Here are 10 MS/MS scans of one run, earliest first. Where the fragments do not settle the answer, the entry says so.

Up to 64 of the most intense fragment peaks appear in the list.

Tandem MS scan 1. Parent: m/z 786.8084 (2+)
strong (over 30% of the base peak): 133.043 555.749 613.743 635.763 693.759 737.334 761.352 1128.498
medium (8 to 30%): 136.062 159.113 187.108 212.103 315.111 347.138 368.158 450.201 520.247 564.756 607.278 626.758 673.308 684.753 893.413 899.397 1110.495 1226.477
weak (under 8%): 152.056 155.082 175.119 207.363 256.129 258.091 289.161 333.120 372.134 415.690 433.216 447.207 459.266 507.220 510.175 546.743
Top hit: SVC(cam)PGGSS(ph)PGSSSGGGR
Posterior probability: 95%
Runners-up: n/a
Peak identities: {"175.12": "y1+", "289.16": "y3+", "433.22": "y5+", "520.25": "y6+", "607.28": "y7+", "761.35": "y9+", "1226.48": "y14+", "613.74": "y14++", "693.76": "y15++", "187.11": "b2+", "347.14": "b3+", "415.69": "y10-H3PO4++", "1128.50": "y14-H3PO4+", "564.76": "y14-H3PO4++", "684.75": "y15-H2O++", "159.11": "a2+", "155.08": "int PG", "212.10": "int PGG", "258.09": "int C(cam)P", "315.11": "int C(cam)PG", "372.13": "int C(cam)PGG", "133.04": "imm C(cam)"}

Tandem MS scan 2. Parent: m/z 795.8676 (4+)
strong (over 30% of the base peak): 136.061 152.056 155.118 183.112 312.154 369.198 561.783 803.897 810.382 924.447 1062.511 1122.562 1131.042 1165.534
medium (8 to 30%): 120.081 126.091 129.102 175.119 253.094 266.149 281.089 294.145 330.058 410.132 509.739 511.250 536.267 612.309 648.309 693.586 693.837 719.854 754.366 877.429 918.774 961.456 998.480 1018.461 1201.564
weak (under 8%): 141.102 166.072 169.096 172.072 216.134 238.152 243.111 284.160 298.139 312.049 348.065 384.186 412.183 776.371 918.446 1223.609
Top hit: S(ph)LEPAENVHGAGGGAFPASQTPSKPASADGHR
Posterior probability: 90%
Runners-up: n/a
Peak identities: {"175.12": "y1+", "369.20": "y3+", "810.38": "y8+", "1122.56": "y11+", "561.78": "y11++", "1223.61": "y12+", "612.31": "y12++", "719.85": "y14++", "803.90": "y16++", "536.27": "y16+++", "877.43": "y17++", "998.48": "y21++", "1062.51": "y23++", "1131.04": "y24++", "754.37": "y24+++", "924.45": "y29+++", "693.59": "y29++++", "281.09": "b2+", "410.13": "b3+", "961.46": "y20-NH3++", "183.11": "b2-H3PO4+", "312.15": "b3-H3PO4+", "1201.56": "b13-H3PO4+", "253.09": "a2+", "141.10": "int PA-CO", "169.10": "int PA", "172.07": "int GGG", "216.13": "int SK", "243.11": "int GAGG", "298.14": "int EPA", "384.19": "int PASQ", "412.18": "int PAEN", "511.25": "int PAENV", "648.31": "int PAENVH", "120.08": "imm F", "693.84": "y29++++ M+1"}

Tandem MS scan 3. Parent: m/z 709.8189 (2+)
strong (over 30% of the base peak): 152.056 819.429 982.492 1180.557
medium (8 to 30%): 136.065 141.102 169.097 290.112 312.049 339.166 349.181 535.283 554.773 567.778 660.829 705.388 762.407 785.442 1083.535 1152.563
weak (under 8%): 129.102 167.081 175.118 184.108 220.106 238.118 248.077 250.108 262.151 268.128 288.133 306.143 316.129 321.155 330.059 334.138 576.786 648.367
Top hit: APS(ph)TYGGGLSVSSR
Posterior probability: 98%
Runners-up: n/a
Peak identities: {"175.12": "y1+", "262.15": "y2+", "349.18": "y3+", "535.28": "y5+", "648.37": "y6+", "705.39": "y7+", "762.41": "y8+", "819.43": "y9+", "982.49": "y10+", "1083.54": "y11+", "169.10": "b2+", "1152.56": "y12-H3PO4+", "576.79": "y12-H3PO4++", "238.12": "b3-H3PO4+", "339.17": "b4-H3PO4+", "141.10": "a2+", "660.83": "p-H3PO4++"}

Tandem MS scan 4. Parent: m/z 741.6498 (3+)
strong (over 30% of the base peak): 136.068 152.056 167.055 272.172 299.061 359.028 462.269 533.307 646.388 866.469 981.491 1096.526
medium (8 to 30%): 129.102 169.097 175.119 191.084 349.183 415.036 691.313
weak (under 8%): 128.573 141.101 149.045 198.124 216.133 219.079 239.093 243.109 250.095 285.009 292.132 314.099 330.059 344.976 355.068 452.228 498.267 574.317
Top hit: KS(ph)SMDGAQNQDDGYLALSSR
Posterior probability: 45%
Runners-up: KSS(ph)MDGAQNQDDGYLALSSR (confidence 45%)
The peaks do not settle the modification site.
Peak identities, assuming the first: {"175.12": "y1+", "349.18": "y3+", "462.27": "y4+", "533.31": "y5+", "646.39": "y6+", "866.47": "y8+", "981.49": "y9+", "1096.53": "y10+", "198.12": "b2-H3PO4+", "191.08": "int SM-CO", "219.08": "int SM", "243.11": "int QN"}

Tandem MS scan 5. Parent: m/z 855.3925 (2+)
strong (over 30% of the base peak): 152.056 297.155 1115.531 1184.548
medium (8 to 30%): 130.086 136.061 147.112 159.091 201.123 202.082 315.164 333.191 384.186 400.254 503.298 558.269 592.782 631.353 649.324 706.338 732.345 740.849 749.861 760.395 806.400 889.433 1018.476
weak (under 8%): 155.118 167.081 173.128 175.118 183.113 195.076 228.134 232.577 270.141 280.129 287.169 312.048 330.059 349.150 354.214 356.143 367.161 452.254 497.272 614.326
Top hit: ISNLS(ph)PEEEQGLWK
Posterior probability: 99%
Runners-up: n/a
Peak identities: {"147.11": "y1+", "333.19": "y2+", "503.30": "y4+", "631.35": "y5+", "760.40": "y6+", "889.43": "y7+", "1018.48": "y8+", "1115.53": "y9+", "558.27": "y9++", "201.12": "b2+", "315.16": "b3+", "130.09": "y1-NH3+", "614.33": "y5-NH3+", "1184.55": "y10-H3PO4+", "592.78": "y10-H3PO4++", "649.32": "y11-H3PO4++", "706.34": "y12-H3PO4++", "749.86": "y13-H3PO4++", "183.11": "b2-H2O+", "297.16": "b3-H2O+", "497.27": "b5-H3PO4+", "173.13": "a2+", "287.17": "a3+", "806.40": "p-H3PO4++", "202.08": "int SN", "228.13": "int NL", "356.14": "int PEE", "159.09": "imm W"}

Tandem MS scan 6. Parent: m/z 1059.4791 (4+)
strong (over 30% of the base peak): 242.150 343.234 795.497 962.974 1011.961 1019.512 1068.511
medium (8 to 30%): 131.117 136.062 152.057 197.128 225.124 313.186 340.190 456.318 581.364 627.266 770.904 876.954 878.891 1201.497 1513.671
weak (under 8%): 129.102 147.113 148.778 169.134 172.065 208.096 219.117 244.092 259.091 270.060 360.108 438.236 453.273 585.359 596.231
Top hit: LQAYLEEHAEEEANEEDVLGDET(ph)EEEETKPIELPVK
Posterior probability: 55%
Runners-up: LQAYLEEHAEEEANEEDVLGDETEEEET(ph)KPIELPVK (confidence 35%)
The peaks do not settle the modification site.
Peak identities, assuming the first: {"147.11": "y1+", "343.23": "y3+", "456.32": "y4+", "585.36": "y5+", "795.50": "y7+", "770.90": "y13++", "1011.96": "y17++", "1068.51": "y18++", "242.15": "b2+", "313.19": "b3+", "1513.67": "b13+", "878.89": "b15++", "129.10": "y1-H2O+", "876.95": "y15-H3PO4++", "962.97": "y17-H3PO4++", "1019.51": "y18-H3PO4++", "225.12": "b2-NH3+", "169.13": "int PV-CO", "197.13": "int PV", "244.09": "int NE", "259.09": "int EE", "453.27": "int PIEL"}

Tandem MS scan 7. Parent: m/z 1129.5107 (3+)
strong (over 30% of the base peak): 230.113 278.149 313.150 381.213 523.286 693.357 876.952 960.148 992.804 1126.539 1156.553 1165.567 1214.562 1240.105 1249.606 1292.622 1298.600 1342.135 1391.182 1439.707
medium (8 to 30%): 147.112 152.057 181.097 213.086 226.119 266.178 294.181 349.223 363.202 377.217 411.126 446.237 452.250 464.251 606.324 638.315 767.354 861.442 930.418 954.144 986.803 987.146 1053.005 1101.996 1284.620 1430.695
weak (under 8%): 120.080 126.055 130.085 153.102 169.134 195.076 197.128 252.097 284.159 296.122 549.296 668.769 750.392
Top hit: TQT(ph)PPVSPAPQPTEERLPSS(ph)PVYEDAASFK
Posterior probability: 70%
Runners-up: TQT(ph)PPVSPAPQPTEERLPS(ph)SPVYEDAASFK (confidence 15%); TQT(ph)PPVSPAPQPT(ph)EERLPSSPVYEDAASFK (confidence 10%)
The peaks do not settle the modification site.
Peak identities, assuming the first: {"147.11": "y1+", "294.18": "y2+", "381.21": "y3+", "452.25": "y4+", "523.29": "y5+", "638.32": "y6+", "767.35": "y7+", "930.42": "y8+", "1126.54": "y10+", "1102.00": "y19++", "1214.56": "y21++", "1298.60": "y23++", "992.80": "y27+++", "230.11": "b2+", "411.13": "b3+", "130.09": "y1-NH3+", "363.20": "y3-H2O+", "1053.01": "y19-H3PO4++", "1165.57": "y21-H3PO4++", "1249.61": "y23-H3PO4++", "1391.18": "y26-H3PO4++", "1439.71": "y27-H3PO4++", "213.09": "b2-NH3+", "313.15": "b3-H3PO4+", "606.32": "b6-H3PO4+", "693.36": "b7-H3PO4+", "861.44": "b9-H3PO4+", "169.13": "int PV-CO", "197.13": "int PV", "226.12": "int PQ", "284.16": "int PVS", "120.08": "imm F"}

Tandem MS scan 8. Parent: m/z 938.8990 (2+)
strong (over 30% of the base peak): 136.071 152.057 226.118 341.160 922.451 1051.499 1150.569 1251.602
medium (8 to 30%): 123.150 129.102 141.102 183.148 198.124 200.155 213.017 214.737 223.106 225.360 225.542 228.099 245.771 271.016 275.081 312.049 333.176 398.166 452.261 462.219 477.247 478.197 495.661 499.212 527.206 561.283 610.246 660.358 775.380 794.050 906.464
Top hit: S(ph)VGDGETVEFDVVEGEK picked at isotope +1
Posterior probability: 90%
Runners-up: n/a
Peak identities: {"333.18": "y3+", "462.22": "y4+", "561.28": "y5+", "660.36": "y6+", "775.38": "y7+", "922.45": "y8+", "1051.50": "y9+", "1150.57": "y10+", "1251.60": "y11+", "129.10": "y1-H2O+", "226.12": "b3-H3PO4+", "398.17": "b5-H3PO4+", "527.21": "b6-H3PO4+"}

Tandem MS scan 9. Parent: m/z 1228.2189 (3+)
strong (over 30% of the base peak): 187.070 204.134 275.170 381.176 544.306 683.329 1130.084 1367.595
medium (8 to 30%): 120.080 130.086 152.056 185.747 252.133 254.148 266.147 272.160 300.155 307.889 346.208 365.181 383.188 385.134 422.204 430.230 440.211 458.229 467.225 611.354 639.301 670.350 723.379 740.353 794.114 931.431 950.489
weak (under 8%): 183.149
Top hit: EGITGPPADSSKPIGPDDAIDALSSDFTC(cam)GS(ph)PTAAGK
Posterior probability: 90%
Runners-up: n/a
Peak identities: {"204.13": "y2+", "275.17": "y3+", "346.21": "y4+", "544.31": "y6+", "187.07": "b2+", "300.16": "b3+", "458.23": "b5+", "723.38": "b8+", "130.09": "y1-NH3+", "430.23": "y5-NH3+", "670.35": "y8-H3PO4+", "931.43": "y10-H3PO4+", "1367.60": "y14-H3PO4+", "383.19": "b4-H2O+", "440.21": "b5-H2O+", "272.16": "a3+", "252.13": "int GPP", "266.15": "int PPA", "381.18": "int PPAD", "385.13": "int GPDD", "120.08": "imm F"}

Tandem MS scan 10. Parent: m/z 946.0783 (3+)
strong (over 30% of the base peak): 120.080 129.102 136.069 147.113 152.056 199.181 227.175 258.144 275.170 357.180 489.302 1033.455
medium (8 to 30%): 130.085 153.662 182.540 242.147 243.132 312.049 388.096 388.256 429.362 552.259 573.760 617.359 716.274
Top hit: LLEDGEDFNLGDALDS(ph)SNSM(ox)QTIQK
Posterior probability: 35%
Runners-up: LLEDGEDFNLGDALDSSNS(ph)M(ox)QTIQK (confidence 25%); LLEDGEDFNLGDALDSS(ph)NSM(ox)QTIQK (confidence 25%)
The peaks do not settle the modification site.
Peak identities, assuming the first: {"147.11": "y1+", "275.17": "y2+", "388.26": "y3+", "489.30": "y4+", "617.36": "y5+", "227.18": "b2+", "1033.46": "b9+", "129.10": "y1-H2O+", "130.09": "y1-NH3+", "258.14": "y2-NH3+", "199.18": "a2+", "242.15": "int IQ", "243.13": "int LE", "120.08": "imm F"}

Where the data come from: Sample from Homo sapiens. Sample details: material: cancer cell line. The enzyme used for digestion was trypsin. Note that the instrument was Q Exactive Plus.